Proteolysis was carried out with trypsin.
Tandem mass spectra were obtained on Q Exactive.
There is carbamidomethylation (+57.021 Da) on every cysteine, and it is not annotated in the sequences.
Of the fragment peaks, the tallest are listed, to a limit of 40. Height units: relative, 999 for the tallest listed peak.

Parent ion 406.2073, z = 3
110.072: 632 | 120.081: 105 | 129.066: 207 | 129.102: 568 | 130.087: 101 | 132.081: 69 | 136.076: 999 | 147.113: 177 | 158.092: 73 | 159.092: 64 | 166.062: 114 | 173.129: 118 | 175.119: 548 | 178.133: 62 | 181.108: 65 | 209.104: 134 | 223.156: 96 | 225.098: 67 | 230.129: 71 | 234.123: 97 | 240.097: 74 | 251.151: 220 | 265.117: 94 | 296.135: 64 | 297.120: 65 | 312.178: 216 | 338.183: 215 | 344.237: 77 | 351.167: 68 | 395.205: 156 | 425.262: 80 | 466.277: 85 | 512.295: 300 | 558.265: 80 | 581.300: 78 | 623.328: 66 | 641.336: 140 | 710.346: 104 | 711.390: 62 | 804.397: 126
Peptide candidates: {"QQGVYESIHR": "99%"}
Mods: none
Matched intensity: 62%
Bonds covered: 6 of 9
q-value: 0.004
Residues whose order the peaks leave open: Q1-V4
Peaks accounted for: 136.08 is imm Y; 110.07 is imm H; 175.12 is y1; 512.30 is y4; 251.15 is IH internal; 312.18 is y2; 338.18 is SIH internal; 395.21 is b4-H2O; 641.34 is y5; 804.40 is y6; 223.16 is IH-CO internal; 425.26 is y3; 558.27 is b5-H2O; 240.10 is b2-NH3; 158.09 is y1-NH3; 623.33 is y5-H2O; 297.12 is b3-NH3; 296.14 is b3-H2O